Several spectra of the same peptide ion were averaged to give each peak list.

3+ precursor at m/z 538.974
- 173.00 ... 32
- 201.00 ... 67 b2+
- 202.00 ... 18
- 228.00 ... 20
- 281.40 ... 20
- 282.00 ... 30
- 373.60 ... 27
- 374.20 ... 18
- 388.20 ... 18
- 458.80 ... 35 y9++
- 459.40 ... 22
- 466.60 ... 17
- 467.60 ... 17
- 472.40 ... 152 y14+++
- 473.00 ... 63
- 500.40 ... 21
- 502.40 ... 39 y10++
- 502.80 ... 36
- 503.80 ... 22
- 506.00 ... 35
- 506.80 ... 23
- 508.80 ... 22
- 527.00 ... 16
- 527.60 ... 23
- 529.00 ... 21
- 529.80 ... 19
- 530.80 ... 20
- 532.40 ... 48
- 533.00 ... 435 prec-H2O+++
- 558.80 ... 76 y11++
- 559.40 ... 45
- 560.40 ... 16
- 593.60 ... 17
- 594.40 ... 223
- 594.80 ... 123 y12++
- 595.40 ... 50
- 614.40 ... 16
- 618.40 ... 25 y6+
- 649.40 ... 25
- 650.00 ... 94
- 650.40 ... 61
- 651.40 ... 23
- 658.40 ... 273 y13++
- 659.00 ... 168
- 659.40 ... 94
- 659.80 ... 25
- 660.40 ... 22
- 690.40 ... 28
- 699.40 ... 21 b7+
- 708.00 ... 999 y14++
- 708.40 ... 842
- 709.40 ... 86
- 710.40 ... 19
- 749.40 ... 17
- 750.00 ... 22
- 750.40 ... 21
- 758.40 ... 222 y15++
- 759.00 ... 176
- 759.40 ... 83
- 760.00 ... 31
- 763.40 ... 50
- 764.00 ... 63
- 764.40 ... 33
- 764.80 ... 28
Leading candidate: VTVQALSGLKDDLAGK
Reliability: 0.99
Runners-up: n/a
Share of listed intensity explained: 45% | Bond coverage: 8 of 15

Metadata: Organism(s): Danio rerio. Fragment ions were generated by CID. Fragment masses are of low resolution, good to about 0.5 m/z.